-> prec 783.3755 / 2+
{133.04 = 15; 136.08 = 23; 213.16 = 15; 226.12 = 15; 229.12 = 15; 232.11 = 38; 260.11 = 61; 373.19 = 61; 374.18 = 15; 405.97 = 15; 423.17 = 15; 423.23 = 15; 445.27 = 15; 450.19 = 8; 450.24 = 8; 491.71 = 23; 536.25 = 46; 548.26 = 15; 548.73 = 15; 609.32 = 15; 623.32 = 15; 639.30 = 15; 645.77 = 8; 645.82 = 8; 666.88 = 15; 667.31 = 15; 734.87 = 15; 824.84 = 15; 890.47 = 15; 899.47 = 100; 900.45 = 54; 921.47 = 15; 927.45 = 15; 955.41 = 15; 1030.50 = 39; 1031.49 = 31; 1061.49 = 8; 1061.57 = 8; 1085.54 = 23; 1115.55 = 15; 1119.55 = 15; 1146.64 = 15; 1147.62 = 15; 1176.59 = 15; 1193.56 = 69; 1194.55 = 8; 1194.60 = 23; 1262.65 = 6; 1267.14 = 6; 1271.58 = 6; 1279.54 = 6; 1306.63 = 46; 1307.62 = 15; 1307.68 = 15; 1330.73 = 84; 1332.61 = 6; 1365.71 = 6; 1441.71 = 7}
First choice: C(+57.02)VIYMPNTQSPQK, probability 90%
Modifications: carbamidomethylation on C1; Error: -0.9 ppm; Matched intensity: 42%; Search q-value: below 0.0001; Precursor neutral mass: 1564.736 Da; Order taken from the database: C1-V2, P6-S10, P11-K13
Ion assignments: 133.04 -> a1, 136.08 -> imm(Y), 213.16 -> VI internal, 232.11 -> a2, 260.11 -> b2, 373.19 -> b3, 450.24 -> y8 2+, 536.25 -> b4, 899.47 -> y8, 1030.50 -> y9, 1193.56 -> y10, 1194.55 -> b10, 1306.63 -> y11

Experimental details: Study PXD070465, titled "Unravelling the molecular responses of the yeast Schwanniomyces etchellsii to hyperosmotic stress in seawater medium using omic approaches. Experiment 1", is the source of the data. Experimental condition: organism: Schwanniomyces etchellsii; strain: CECT 11406; material: yeast cells. The digest was prepared with trypsin. Measurements were performed with TripleTOF 6600+ as the instrument.